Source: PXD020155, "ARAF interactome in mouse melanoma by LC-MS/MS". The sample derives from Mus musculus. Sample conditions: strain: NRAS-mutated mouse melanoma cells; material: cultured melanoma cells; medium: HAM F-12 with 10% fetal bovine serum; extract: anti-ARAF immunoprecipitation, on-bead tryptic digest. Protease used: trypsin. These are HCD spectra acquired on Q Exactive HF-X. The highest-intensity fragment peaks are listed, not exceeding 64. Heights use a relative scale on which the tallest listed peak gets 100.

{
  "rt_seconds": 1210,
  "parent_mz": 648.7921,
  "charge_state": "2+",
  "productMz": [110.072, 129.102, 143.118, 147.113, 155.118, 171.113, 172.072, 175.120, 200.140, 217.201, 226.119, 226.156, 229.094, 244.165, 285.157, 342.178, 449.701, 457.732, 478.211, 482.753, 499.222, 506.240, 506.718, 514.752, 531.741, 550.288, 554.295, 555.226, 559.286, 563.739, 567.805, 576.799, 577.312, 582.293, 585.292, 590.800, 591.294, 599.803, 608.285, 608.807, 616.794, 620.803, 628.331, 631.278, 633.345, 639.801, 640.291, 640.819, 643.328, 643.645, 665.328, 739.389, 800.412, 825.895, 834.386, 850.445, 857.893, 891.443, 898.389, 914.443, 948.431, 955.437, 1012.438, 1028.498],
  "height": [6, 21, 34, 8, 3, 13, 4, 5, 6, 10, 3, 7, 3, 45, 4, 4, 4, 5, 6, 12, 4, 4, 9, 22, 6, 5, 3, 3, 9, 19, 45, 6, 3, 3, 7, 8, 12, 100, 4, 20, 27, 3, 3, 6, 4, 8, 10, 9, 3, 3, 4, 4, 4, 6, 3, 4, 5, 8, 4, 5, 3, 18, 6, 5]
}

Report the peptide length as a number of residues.
A total of 12 residues.

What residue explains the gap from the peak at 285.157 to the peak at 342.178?
Delta = 57.021; match: glycine (G) (residue mass 57.021).

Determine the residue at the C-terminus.
That is lysine (K).

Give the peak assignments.
147.113 y1 +K
244.165 y2 +P
898.389 y7
449.701 y7^2
478.211 y8^2 +G
1012.438 y9 +G
506.718 y9^2
563.739 y10^2 +N
171.113 b2 +GI
285.157 b3 +N
342.178 b4 +G
739.389 b8
129.102 y1-H2O
226.156 y2-H2O
800.412 y7-H3PO4
834.386 y7-CH4SO
914.443 y9-H3PO4
948.431 y9-CH4SO
457.732 y9-H3PO4^2
1028.498 y10-H3PO4
514.752 y10-H3PO4^2
531.741 y10-CH4SO^2
555.226 y10-NH3^2
955.437 b10-H3PO4
143.118 a2
599.803 prec-H3PO4^2
616.794 prec-CH4SO^2
640.291 prec-NH3^2
172.072 int NG
229.094 int NGG

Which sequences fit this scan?
GINGGPSRM(ox)S(ph)PK
Probability: 0.95